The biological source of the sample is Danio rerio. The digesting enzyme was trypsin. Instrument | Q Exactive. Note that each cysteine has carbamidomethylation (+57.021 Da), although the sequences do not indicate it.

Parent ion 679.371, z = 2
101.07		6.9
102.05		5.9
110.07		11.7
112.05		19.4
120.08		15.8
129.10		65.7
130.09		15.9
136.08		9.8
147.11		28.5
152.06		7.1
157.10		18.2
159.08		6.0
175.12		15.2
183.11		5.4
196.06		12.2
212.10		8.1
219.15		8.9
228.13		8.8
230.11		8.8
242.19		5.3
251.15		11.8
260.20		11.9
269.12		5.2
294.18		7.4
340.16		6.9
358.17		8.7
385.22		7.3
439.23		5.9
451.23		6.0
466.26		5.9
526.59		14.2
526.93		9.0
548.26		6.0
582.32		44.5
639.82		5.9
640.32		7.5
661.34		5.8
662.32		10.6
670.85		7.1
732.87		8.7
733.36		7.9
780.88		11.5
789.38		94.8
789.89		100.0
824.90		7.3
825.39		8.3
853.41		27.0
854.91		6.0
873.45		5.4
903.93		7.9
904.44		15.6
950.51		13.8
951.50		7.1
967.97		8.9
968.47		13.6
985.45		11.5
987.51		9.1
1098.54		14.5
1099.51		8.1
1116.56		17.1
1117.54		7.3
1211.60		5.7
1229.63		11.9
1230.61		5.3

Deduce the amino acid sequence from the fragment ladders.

The 2+ precursor at m/z 679.371 corresponds to a neutral mass of 1356.727 Da.

With water plus a proton (19.018) as the starting point, the y ladder from the C-terminus reads:
y1 147.11: +128.09 = K
y2 260.20: +113.09 = L/I
y(n) 873.45: +613.25 = unidentified residues
y(n) 987.51: +114.06 = N
y(n) 1116.56: +129.05 = E
y(n) 1229.63: +113.07 = L/I
Spacing between the final y ion and MH+: 128.10 = K

b series, reading in from the N-terminus, initial value a proton (1.007):
b2 242.19: +241.18 = a gap that fits K + L/I (order open)
b(n) 985.45: +743.26 = unidentified residues
b(n) 1098.54: +113.09 = L/I
Last b -> MH+ - H2O (whole peptide): 241.18 = a gap that fits K + L/I (order open)

From b 985.45, y 873.45 and the neutral mass: 500.16 = unidentified residues

What the steps support is KLEN<500.16>LLK; they leave the rest open. Read L as L or I.

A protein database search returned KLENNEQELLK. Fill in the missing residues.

- NEQE: calculated 500.187, observed 500.16
The peptide's calculated mass is 1356.725 Da.

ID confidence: 0.99
Identified fragments:
mz,ion
147.11,y1+
260.20,y2+
873.45,y7+
987.51,y8+
1116.56,y9+
1229.63,y10+
242.19,b2+
985.45,b8+
1098.54,b9+
129.10,y1-H2O+
130.09,y1-NH3+
1099.51,y9-NH3+
670.85,precursor-NH3++
101.07,immonium Q
102.05,immonium E